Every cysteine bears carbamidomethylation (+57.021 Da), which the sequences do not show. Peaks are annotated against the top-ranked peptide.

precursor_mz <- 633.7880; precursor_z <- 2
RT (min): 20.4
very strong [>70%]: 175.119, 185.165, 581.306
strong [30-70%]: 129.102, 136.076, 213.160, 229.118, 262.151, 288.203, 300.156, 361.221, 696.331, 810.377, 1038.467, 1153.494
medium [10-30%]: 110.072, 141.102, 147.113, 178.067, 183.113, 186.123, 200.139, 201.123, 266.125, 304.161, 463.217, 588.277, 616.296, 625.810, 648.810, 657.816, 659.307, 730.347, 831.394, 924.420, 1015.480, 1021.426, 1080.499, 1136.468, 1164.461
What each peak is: y1 +R (175.119), y2 +S (262.151), y3 +V (361.221), y5 +GY (581.306), y6 +D (696.331), y7 +N (810.377), y8 +N (924.420), y9 +N (1038.467), y10 +D (1153.494), b2 +ID (229.118), y9-NH3 (1021.426), y10-NH3 (1136.468), a2 (201.123), imm. Y (136.076)
Sequence: IDNNNDGYVSR
Confidence in the match: very strong, 99%
Modifications: none
Error: -1.7 ppm
Intensity explained: 47%
Protein match: Reticulocalbin-3 (GEV33_013324, A0A8J6L2S1)
Protein positions: 154-164
Precursor neutral mass: 1265.561 Da
Order not shown by the fragments: G7-Y8

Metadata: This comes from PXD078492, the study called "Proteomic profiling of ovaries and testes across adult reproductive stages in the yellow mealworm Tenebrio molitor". The sample analysed here came from Tenebrio molitor. Recorded for this sample: material: ovary; time: 1 days post-eclosion. Enzyme: trypsin. How were the spectra acquired? On Q Exactive HF, using HCD.